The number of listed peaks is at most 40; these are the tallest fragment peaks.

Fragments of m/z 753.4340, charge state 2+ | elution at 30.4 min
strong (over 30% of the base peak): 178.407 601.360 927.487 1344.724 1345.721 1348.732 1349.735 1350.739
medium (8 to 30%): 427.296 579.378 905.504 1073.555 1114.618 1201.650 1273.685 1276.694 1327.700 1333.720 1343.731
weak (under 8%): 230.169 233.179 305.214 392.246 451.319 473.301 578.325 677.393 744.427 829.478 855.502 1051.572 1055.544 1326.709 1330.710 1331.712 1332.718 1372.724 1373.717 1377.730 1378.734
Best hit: [TMTpro]-SWVIDQK[TMTpro] with a sodium ion in place of a proton (+21.982 Da); the site is not settled
Probability: 0.40
Next best: something unlisted (confidence 0.60)
Peak annotations: 451.319 [y1], 579.378 [y2], 829.478 [y4], 1114.618 [y6], 392.246 [b1], 578.325 [b2], 677.393 [b3], 927.487 [b5], 1055.544 [b6], 744.427 [prec-H2O++], 305.214 [tag ion]

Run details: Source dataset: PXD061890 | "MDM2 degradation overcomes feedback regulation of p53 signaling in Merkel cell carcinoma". Organism of origin: Homo sapiens. Peptides were generated by digestion with trypsin. The instrument in this experiment was Orbitrap Fusion Lumos; ions were fragmented by HCD.